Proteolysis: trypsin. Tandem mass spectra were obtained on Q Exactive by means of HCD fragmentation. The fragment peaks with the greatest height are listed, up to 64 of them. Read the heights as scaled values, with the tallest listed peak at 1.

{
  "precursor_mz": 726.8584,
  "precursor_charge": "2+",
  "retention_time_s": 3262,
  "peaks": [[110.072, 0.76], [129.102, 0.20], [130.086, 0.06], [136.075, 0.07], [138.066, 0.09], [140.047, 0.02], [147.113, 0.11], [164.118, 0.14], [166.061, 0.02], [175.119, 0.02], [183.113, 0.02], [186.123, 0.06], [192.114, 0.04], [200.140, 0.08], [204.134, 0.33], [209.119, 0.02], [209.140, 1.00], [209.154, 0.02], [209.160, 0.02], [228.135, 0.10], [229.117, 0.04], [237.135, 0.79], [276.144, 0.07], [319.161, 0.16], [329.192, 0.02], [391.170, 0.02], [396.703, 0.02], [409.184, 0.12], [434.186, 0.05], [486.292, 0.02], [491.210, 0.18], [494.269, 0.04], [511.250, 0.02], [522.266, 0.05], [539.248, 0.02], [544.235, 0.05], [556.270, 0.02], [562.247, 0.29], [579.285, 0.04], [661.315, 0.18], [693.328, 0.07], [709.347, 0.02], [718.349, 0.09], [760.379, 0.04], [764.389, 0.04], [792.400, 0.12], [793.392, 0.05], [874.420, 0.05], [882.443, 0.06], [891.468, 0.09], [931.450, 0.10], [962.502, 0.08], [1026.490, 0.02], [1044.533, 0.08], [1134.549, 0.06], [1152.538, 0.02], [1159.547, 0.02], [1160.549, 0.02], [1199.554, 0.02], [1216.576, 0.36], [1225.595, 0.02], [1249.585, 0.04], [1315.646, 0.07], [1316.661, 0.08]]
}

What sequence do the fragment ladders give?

The 2+ precursor at m/z 726.8584 corresponds to a neutral mass of 1451.702 Da.

y-ion ladder, read starting at the C-terminus, from H2O plus a proton (19.018):
y1 147.113: +128.095 = K
y2 204.134: +57.021 = G
y3 319.161: +115.027 = D
y4 434.186: +115.025 = D
y5 491.210: +57.024 = G
y6 562.247: +71.037 = A
y7 661.315: +99.068 = V
y8 760.379: +99.064 = V
y9 874.420: +114.041 = N
y10 931.450: +57.030 = G
y11 1044.533: +113.083 = L/I
y12 1159.547: +115.014 = D
y13 1216.576: +57.029 = G
y14 1315.646: +99.070 = V
How far from the last y ion to MH+? 137.06 = H

b series, read from the N-terminus, starting from a proton (1.007):
b2 237.135: +236.128 = a gap that could be H + V
b4 409.184: +172.049 = a gap that could be D + G
b5 522.266: +113.082 = L/I
b6 579.285: +57.019 = G
b7 693.328: +114.043 = N
b8 792.400: +99.072 = V
b9 891.468: +99.068 = V
b10 962.502: +71.034 = A
b12 1134.549: +172.047 = a gap that could be D + G
b13 1249.585: +115.036 = D
The whole peptide (MH+ - H2O) lies 185.11 above the last b ion, matching a gap that could be G + K

Peptide matched to the spectrum: HVGDLGNVVAGDDGK, computed mass 1451.700 Da. Telling L from I takes more than these masses.

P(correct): 99%
Ions assigned:
110.072	H immonium
129.102	y1-H2O
130.086	y1-NH3
147.113	y1
186.123	y2-H2O
204.134	y2
209.140	a2
228.135	int. VAG
229.117	int. DL
237.135	b2
276.144	b3-H2O
319.161	y3
391.170	b4-H2O
396.703	b8++
409.184	b4
434.186	y4
491.210	y5
494.269	a5
522.266	b5
544.235	y6-H2O
562.247	y6
579.285	b6
661.315	y7
693.328	b7
718.349	precursor-NH3++
760.379	y8
792.400	b8
874.420	y9
891.468	b9
931.450	y10
962.502	b10
1044.533	y11
1134.549	b12
1159.547	y12
1160.549	y12 iso1
1199.554	y13-NH3
1216.576	y13
1249.585	b13
1315.646	y14
1316.661	y14 iso1